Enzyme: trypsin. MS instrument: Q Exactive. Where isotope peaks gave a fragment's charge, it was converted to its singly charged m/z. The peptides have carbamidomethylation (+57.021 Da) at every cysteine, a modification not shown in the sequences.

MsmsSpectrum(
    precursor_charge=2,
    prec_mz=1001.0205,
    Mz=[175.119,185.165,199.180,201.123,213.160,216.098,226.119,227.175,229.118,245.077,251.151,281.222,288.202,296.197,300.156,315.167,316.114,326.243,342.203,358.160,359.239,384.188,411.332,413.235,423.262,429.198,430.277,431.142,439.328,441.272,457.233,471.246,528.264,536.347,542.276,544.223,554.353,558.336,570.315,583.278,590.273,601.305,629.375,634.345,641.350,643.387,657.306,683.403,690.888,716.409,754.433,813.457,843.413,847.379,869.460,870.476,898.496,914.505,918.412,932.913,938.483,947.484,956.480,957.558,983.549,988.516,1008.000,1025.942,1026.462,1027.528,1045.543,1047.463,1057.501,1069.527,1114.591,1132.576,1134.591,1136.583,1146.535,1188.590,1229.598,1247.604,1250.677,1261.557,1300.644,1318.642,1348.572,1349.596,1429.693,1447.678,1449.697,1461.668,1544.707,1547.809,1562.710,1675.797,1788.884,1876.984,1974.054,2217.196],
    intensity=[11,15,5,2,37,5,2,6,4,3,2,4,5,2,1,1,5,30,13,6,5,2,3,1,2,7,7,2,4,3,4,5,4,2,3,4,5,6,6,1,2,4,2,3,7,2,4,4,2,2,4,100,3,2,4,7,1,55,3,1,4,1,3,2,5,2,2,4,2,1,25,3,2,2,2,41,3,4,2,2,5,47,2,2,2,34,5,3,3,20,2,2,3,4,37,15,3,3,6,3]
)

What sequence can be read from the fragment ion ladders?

The neutral mass is 2000.026 Da for the 2+ precursor at m/z 1001.0205.

y ions in order from the C-terminus, measured from water plus a proton (19.018):
y1 175.119: +156.101 = R
y2 288.202: +113.083 = L/I
y3 359.239: +71.037 = A
y4 430.277: +71.038 = A
y5 558.336: +128.059 = Q
y6 629.375: +71.039 = A
y7 716.409: +87.034 = S
y8 813.457: +97.048 = P
y9 914.505: +101.048 = T
y10 1045.543: +131.038 = M
y11 1132.576: +87.033 = S
y12 1247.604: +115.028 = D
y13 1318.642: +71.038 = A
y14 1447.678: +129.036 = E
y15 1562.710: +115.032 = D
y16 1675.797: +113.087 = L/I
y17 1788.884: +113.087 = L/I
Step from the final y ion to the whole peptide (MH+): 212.15 = a gap that may be L/I + V (this step gives no order)

Start at 1.007 (a proton) and follow the b series from the N-terminus:
b2 213.160: +212.153 = a gap that may be L/I + V (this step gives no order)
b3 326.243: +113.083 = L/I
b4 439.328: +113.085 = L/I
b5 554.353: +115.025 = D
b6 683.403: +129.050 = E
b7 754.433: +71.030 = A
b8 869.460: +115.027 = D
b 1188.590: +319.130 = a stretch that the mass alone does not identify

What the steps support is <gap 212.153>LLDEADSMTPSAQAALR; they leave the rest open. Mass does not tell L from I, so L stands for either.

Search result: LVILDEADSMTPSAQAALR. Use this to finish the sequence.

LV weighs 212.152, for the gap of 212.153.
Calculated mass 2000.025 Da; observed 2000.026 Da.

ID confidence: 0.99
Interpreted peaks:
175.119,y1
288.202,y2
359.239,y3
430.277,y4
558.336,y5
629.375,y6
716.409,y7
813.457,y8
914.505,y9
1045.543,y10
1132.576,y11
1247.604,y12
1318.642,y13
1447.678,y14
1562.710,y15
1675.797,y16
1788.884,y17
213.160,b2
326.243,b3
439.328,b4
554.353,b5
683.403,b6
754.433,b7
869.460,b8
1188.590,b11
1027.528,y10-18
1229.598,y12-18
1300.644,y13-18
1544.707,y15-18
536.347,b5-18
938.483,b9-18
1069.527,b10-18
185.165,a2
411.332,a4
199.180,int(IL-28)
201.123,int(LD-28)
227.175,int(IL)
229.118,int(LD)
245.077,int(DE)
316.114,int(DEA)
342.203,int(ILD)
358.160,int(LDE)
384.188,int(PSAQ)
429.198,int(LDEA)
431.142,int(DEAD)
441.272,int(VILD)
471.246,int(ILDE)